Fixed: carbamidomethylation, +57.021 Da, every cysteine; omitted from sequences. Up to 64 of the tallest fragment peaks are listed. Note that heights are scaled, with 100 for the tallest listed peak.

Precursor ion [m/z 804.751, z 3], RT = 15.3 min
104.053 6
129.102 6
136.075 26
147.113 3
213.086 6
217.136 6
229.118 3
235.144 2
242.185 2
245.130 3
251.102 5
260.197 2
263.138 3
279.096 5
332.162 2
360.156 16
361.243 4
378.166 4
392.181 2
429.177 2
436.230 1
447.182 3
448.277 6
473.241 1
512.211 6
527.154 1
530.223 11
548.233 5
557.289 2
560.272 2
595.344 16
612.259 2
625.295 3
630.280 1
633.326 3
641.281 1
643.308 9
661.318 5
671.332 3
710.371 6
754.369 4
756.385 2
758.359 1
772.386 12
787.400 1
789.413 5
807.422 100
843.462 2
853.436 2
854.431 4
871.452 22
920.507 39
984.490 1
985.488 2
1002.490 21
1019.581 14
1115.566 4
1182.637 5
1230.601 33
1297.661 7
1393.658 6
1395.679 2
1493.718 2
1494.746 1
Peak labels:
104.053 → M immonium
129.102 → y(1)-H2O
136.075 → Y immonium
147.113 → y(1)
213.086 → int. PD
217.136 → int. MI-CO
229.118 → int. ID
235.144 → int. YV-CO
242.185 → b(2)
245.130 → int. MI
251.102 → int. DY-CO
260.197 → y(2)
263.138 → int. YV
279.096 → int. DY
332.162 → int. TVM
360.156 → int. MID
361.243 → y(3)
378.166 → int. DYV
392.181 → int. IDY
436.230 → b(8) 2+
448.277 → y(4)
473.241 → int. LPDF
548.233 → int. PDFST
557.289 → b(5)
595.344 → y(5)
661.318 → int. PDFSTI
671.332 → b(6)
710.371 → y(6)
754.369 → b(7)-H2O
772.386 → b(7)
789.413 → y(7)-H2O
807.422 → y(7)
853.436 → b(8)-H2O
854.431 → b(8)-NH3
871.452 → b(8)
920.507 → y(8)
984.490 → b(9)-H2O
985.488 → b(9)-H2O isotope
1002.490 → b(9)
1019.581 → y(9)
1115.566 → b(10)
1182.637 → y(10)
1230.601 → b(11)
1297.661 → y(11)
1393.658 → b(12)
Best match: LKGEENTVMIDYVLPDFSTIK
How sure: 99%
Modifications: none | Elemental formula: C109H174N24O35S | Intensity explained: 88% | Bonds covered: 17 of 20 | Measured neutral mass: 2411.231 Da | Residues whose order the peaks leave open: L1-K2, G3-E5

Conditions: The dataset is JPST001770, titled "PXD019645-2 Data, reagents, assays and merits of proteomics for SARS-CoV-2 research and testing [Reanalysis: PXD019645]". Enzymatic digestion was performed using trypsin. What were the spectra measured on? Orbitrap Fusion Lumos.